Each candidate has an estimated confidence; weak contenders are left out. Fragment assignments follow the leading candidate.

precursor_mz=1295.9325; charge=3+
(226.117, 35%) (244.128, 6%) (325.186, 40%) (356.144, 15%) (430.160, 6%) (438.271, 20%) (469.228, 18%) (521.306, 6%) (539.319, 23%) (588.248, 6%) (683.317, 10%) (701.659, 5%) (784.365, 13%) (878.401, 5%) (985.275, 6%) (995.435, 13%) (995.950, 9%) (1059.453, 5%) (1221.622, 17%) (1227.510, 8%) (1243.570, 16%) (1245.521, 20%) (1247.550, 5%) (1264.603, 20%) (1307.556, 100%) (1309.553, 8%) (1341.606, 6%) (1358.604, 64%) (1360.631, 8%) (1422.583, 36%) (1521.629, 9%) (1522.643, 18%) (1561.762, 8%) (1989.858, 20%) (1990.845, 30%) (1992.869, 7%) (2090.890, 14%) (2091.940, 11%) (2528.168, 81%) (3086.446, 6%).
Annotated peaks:
y3 430.16
y11 1307.56
y12 1422.58
y13 1521.63
y17 1989.86
y17++ 995.44
y18 2090.89
y22 2528.17
y22++ 1264.60
b5 588.25
b11 1245.52
b12 1358.60
b11-H2O 1227.51
internal PQ 226.12
internal PQV 325.19
internal PEE 356.14
internal IPQV 438.27
internal PEEI 469.23
internal PQVIT 539.32
Potential peptides:
* EAMQQADDWLGIPQVITPEEIVDPNVDEHSVM(+15.99)TY - high, 90%
Chemical formula: C169H257N41O60S2 | Calculated monoisotopic mass: 3884.7761 Da | Backbone bonds with an ion: 9 of 33 | Species: Homo sapiens | Neutral mass: 3884.776 Da | Order taken from the database: E1-Q5, A6-G11, P13-I16, P18-I21, P24-V31, M32-Y34

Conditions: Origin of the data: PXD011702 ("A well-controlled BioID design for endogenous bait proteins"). The origin of the sample is Homo sapiens. The sample: strain: HCT116; material: cells; treatment: doxorubicin and biotin; dose: doxorubicin 1 µM; biotin 50 µM; time: 24 h; medium: McCoy's 5A with dialyzed FBS; extract: streptavidin enrichment of biotinylated proteins. The protease here was trypsin. Source instrument: Q Exactive. Fragments with a clear isotope pattern were recalculated as singly charged ions.